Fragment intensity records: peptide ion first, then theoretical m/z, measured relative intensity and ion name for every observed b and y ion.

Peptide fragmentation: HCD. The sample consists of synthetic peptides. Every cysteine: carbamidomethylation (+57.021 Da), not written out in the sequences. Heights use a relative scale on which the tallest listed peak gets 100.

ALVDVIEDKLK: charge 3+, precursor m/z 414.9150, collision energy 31
147.113|16 "y1",185.128|61 "b2"
252.163|2 "y4 2+",260.197|13 "y2"
284.197|4 "b3",373.226|18 "y6 2+"
388.292|26 "y3",422.761|23 "y7 2+"
480.274|35 "y8 2+",498.292|3 "b5"
503.319|31 "y4",529.808|27 "y9 2+"
586.350|4 "y10 2+",632.361|95 "y5"
745.445|100 "y6",844.514|39 "y7"
959.541|51 "y8",1058.609|2 "y9"

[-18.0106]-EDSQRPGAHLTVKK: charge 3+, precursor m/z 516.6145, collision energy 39
147.113|45 "y1",227.066|5 "b2"
275.208|26 "y2",299.633|3 "b5 2+"
314.098|4 "b3",363.237|7 "y6 2+"
374.276|5 "y3",376.670|2 "b7 2+"
412.188|2 "b8 2+",427.266|1 "y8 2+"
442.157|3 "b4",475.324|20 "y4"
475.793|6 "y9 2+",480.718|92 "b9 2+"
537.260|17 "b10 2+",553.843|3 "y10 2+"
587.784|21 "b11 2+",588.408|19 "y5"
598.258|33 "b5",637.318|4 "b12 2+"
661.389|2 "y12 2+",695.311|1 "b6"
701.365|4 "b13 2+",725.467|4 "y6"
752.332|20 "b7",823.369|100 "b8"
853.525|2 "y8",950.578|1 "y9"
960.428|29 "b9",1073.512|4 "b10"
1174.560|3 "b11",1273.628|1 "b12"

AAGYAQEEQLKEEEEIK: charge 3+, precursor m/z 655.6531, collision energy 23
143.081|22 "b2",147.113|1 "y1"
200.103|9 "b3",260.197|4 "y2"
363.166|10 "b4",434.203|5 "b5"
452.735|1 "y7 2+",562.262|1 "b6"
573.306|2 "y9 2+",637.827|5 "y10 2+"
702.349|12 "y11 2+",766.378|28 "y12 2+"
776.367|2 "y6",801.896|85 "y13 2+"
853.381|1 "b15 2+",883.428|16 "y14 2+"
904.462|1 "y7",911.939|100 "y15 2+"
947.457|7 "y16 2+"

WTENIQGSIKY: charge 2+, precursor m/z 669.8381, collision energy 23
182.081|18 "y1",288.134|52 "b2"
310.176|60 "y2",417.177|7 "b3"
423.260|10 "y3",510.292|10 "y4"
526.275|5 "y9 2+",531.220|10 "b4"
567.314|63 "y5",576.798|4 "y10 2+"
579.301|6 "b10 2+",644.304|28 "b5"
695.372|57 "y6",772.362|17 "b6"
808.456|19 "y7",829.384|2 "b7"
916.416|5 "b8",922.499|37 "y8"
1029.500|22 "b9",1051.542|100 "y9"
1152.589|49 "y10",1157.595|3 "b10"